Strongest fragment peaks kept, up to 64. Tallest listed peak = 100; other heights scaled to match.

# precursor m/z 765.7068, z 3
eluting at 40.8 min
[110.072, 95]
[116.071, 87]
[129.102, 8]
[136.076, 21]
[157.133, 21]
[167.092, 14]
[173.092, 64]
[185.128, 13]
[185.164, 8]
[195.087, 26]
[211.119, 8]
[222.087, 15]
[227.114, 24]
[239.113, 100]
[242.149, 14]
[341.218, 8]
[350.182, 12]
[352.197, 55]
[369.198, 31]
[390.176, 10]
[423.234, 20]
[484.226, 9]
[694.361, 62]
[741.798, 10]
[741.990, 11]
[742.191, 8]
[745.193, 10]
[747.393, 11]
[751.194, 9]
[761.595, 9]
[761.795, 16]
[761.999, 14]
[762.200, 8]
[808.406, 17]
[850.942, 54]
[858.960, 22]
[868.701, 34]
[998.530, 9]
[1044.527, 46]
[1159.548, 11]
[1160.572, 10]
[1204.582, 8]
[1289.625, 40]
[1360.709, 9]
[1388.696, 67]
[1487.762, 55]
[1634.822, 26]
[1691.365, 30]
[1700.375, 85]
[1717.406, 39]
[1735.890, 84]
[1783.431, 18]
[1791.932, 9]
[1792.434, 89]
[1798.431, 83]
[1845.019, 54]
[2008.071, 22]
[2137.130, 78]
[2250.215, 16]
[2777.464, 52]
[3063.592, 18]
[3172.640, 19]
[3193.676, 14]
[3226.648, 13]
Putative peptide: ALGISPFHEHAEVVFTANDSGP
Probability correct: 90%
Elemental formula: C103H151N27O33
Theoretical neutral mass: 2294.0968 Da
Precursor error: +0.8 ppm
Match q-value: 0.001
Source protein: Transthyretin (TTR, P02766)
Location: 101-122
Protein's organism: Homo sapiens
Precursor neutral mass: 2294.099 Da
Fragment matches:
imm. H: 110.07
y1: 116.07
a2: 157.13
y2: 173.09
b2: 185.13
b3: 242.15
b12: 1289.63
b13: 1388.70
b14: 1487.76
b15: 1634.82
b16: 1735.89

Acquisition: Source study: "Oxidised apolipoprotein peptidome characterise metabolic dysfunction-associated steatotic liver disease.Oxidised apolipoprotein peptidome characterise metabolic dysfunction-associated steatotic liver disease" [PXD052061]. This one is from Homo sapiens. Serum extracted with two acetonitrile-based methods (low molecular weight proteomics with trypsin digestion; endogenous peptidomics); untargeted LC-MS/MS on Q Exactive, label free, analysed with PEAKS. Sample conditions: material: serum. These peptides were analyzed without prior protease digestion. The mass spectrometer used for acquisition was Q Exactive.